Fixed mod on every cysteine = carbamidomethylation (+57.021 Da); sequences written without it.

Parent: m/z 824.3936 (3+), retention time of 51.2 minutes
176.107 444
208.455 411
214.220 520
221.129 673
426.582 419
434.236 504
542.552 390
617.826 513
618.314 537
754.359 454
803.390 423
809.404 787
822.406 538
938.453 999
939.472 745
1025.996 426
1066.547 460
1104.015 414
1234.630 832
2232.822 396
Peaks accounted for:
y4: 434.236
y7: 809.404
y8: 938.453
y9: 1066.547
y11: 1234.630
y11++: 617.826
y15++: 822.406
y18++: 1025.996
a2: 221.129
Peptide call: FTDGFM[+15.9949]IHSGQPAKEFIDSATR, probability 90%
PTMs: oxidation on M6
Molecular formula: C109H163N29O35S
Theoretical neutral mass: 2470.1587 Da
Explained intensity: 53%
Backbone bonds with an ion: 7 of 21
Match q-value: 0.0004
From protein: 40S ribosomal protein S3 (ASPBRDRAFT_155391, A0A1L9UFR2)
Protein positions: 155-176
Protein's organism: Aspergillus brasiliensis
Neutral mass: 2470.159 Da
Residues the ladder does not order: F1-G4, F5-I7, H8-Q11, P12-A13, F16-D18, S19-R22

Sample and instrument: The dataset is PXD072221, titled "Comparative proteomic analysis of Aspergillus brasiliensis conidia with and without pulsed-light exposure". The sample was taken from Aspergillus brasiliensis CBS 101740. Experimental condition: strain: CBS 101740; material: conidia; treatment: pulsed light; dose: 1.24 J/cm2. Proteins were cut into peptides with trypsin. Recorded on Q Exactive HF.